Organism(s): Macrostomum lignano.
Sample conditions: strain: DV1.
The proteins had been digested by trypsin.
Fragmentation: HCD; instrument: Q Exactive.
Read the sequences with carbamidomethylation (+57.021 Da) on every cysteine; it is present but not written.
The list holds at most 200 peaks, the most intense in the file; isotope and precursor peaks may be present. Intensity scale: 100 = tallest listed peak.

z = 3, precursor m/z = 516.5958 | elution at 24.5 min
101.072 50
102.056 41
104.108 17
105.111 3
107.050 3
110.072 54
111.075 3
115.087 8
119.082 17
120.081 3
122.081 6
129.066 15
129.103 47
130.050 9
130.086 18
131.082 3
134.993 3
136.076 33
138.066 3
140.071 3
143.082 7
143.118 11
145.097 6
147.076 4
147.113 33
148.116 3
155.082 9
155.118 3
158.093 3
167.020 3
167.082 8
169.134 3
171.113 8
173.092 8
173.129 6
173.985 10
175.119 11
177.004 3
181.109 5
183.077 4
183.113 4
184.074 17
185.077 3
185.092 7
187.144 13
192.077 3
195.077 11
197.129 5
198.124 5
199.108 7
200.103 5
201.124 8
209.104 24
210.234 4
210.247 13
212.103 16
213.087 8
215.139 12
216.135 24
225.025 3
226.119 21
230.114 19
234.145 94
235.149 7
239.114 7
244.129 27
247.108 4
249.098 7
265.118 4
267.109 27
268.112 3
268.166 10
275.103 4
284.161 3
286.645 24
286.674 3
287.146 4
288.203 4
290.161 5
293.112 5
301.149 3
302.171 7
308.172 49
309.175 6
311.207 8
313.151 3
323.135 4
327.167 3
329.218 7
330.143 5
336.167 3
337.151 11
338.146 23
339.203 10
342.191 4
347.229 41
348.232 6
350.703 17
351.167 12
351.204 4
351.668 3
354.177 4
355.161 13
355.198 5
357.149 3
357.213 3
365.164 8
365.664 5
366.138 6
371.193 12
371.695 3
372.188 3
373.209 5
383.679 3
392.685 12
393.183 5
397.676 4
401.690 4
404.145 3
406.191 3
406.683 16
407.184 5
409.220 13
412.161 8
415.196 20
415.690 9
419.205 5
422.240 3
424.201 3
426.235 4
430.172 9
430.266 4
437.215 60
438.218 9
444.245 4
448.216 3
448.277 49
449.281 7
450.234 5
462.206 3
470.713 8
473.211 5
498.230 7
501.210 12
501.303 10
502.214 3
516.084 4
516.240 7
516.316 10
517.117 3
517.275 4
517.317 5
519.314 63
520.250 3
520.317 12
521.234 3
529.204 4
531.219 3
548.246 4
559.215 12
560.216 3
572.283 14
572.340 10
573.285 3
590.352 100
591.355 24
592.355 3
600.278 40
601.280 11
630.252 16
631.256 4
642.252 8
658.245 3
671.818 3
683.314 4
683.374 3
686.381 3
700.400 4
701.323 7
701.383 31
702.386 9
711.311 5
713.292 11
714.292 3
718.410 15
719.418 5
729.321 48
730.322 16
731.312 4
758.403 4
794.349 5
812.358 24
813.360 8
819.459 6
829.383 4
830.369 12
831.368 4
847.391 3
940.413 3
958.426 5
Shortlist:
* VAHEYETQAATLSK: confident
Elemental formula: C67H106N18O24
Precursor error: +1.8 ppm
Matched intensity: 73%
Backbone bonds with an ion: 12 of 13
Order not shown by the fragments: V1-A2
Peak assignments:
590.352,y6
234.145,y2
519.314,y5
437.215,b4
110.072,imm(H)
101.072,imm(Q)
448.277,y4
308.172,b3
729.321,b6
129.103,y1-H2O
347.229,y3
102.056,imm(E)
600.278,b5
147.113,y1
136.076,imm(Y)
701.383,y7-NH3
267.109,internal HE
244.129,internal AAT
216.135,y2-H2O
591.355,y6 isotope
812.358,b7-H2O
209.104,internal AH
338.146,internal AHE
226.119,internal AAT-H2O
230.114,internal TQ
130.086,y1-NH3
350.703,y7-H2O++
406.683,b7-H2O++
730.322,b6 isotope
212.103,internal TQ-H2O
718.410,y7
572.283,a5
409.220,a4
187.144,internal TL-CO
520.317,y5 isotope
559.215,internal HEYE
215.139,internal TL
830.369,b7
501.210,internal AHEY
143.118,a2
601.280,b5 isotope
501.303,y5-H2O
572.340,y6-H2O
155.082,internal AT-H2O
438.218,b4 isotope
702.386,y7-NH3 isotope
430.172,internal HEY
415.690,b7++
412.161,internal HEY-H2O
201.124,internal LS
115.087,internal AA-CO
813.360,b7-H2O isotope
171.113,b2
173.092,internal AT
470.713,b8-H2O++
365.164,b6++
449.281,y4 isotope
701.323,a6
235.149,y2 isotope
329.218,y3-H2O
143.082,internal AA
239.114,internal HE-CO
249.098,internal HE-H2O
302.171,internal TLS
819.459,y8
173.129,internal LS-CO
145.097,internal AT-CO
348.232,y3 isotope
309.175,b3 isotope
958.426,b8
290.161,b3-H2O
719.418,y7 isotope
365.664,b6++ isotope
711.311,b6-H2O
419.205,b4-H2O
293.112,internal EY
197.129,internal TL-H2O
200.103,internal QA
181.109,internal AH-CO
373.209,internal ATLS
407.184,b7-H2O++ isotope
275.103,internal EY-H2O
430.266,y4-H2O
265.118,internal EY-CO
700.400,y7-H2O
183.113,internal LS-H2O
831.368,b7 isotope
351.204,y7-H2O++ isotope
357.213,internal AATL
286.674,y6-H2O++
592.355,y6 2nd isotope
284.161,internal TLS-H2O
502.214,internal AHEY isotope
940.413,b8-H2O
573.285,a5 isotope
301.149,internal TQA
560.216,internal HEYE isotope
268.112,internal HE isotope
148.116,y1 isotope
372.188,internal TQAA
111.075,imm(H) isotope